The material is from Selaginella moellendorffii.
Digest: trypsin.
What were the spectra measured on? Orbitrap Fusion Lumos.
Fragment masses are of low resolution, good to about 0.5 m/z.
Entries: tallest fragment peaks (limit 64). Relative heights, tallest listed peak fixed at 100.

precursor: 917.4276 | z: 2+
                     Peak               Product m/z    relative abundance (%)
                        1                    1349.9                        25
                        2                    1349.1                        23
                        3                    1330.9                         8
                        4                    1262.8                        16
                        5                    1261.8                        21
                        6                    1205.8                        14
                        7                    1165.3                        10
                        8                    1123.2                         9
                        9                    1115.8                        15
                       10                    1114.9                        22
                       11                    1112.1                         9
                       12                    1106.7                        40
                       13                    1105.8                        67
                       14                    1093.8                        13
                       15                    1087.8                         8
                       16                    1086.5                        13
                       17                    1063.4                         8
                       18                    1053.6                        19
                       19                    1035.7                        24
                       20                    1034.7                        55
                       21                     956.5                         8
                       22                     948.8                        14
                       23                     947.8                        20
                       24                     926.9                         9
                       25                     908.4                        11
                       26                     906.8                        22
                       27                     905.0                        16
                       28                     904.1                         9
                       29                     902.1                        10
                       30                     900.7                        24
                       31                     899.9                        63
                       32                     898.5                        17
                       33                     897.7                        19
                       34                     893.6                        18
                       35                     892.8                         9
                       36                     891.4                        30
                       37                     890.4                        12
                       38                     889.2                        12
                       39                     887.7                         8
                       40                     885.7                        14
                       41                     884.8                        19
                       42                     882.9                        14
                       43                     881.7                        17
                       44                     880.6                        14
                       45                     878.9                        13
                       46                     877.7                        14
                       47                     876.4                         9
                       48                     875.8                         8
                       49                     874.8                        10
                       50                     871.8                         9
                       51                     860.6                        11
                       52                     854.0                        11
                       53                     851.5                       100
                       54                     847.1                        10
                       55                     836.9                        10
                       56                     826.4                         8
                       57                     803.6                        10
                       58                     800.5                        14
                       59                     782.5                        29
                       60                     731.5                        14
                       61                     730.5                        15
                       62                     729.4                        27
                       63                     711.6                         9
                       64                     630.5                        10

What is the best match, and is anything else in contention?
EEQVSGVASSENLEEAR
Certainty: confident

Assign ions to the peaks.
630.5 b6, 711.6 b7-18, 729.4 b7, 730.5 b7 M+1, 782.5 b8-18, 800.5 b8, 860.6 y7, 887.7 b9, 947.8 y8, 948.8 y8 M+1, 956.5 b10-18, 1034.7 y9, 1035.7 y9 M+1, 1105.8 y10, 1106.7 y10 M+1, 1261.8 y12, 1262.8 y12 M+1, 1330.9 b13 or y13-18, 1349.1 y13

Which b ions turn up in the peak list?
b6, b7, b8 and b9.

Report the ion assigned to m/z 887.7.
It is b9 at m/z 887.7: the first 9 residues (EEQVSGVAS), charge 1+.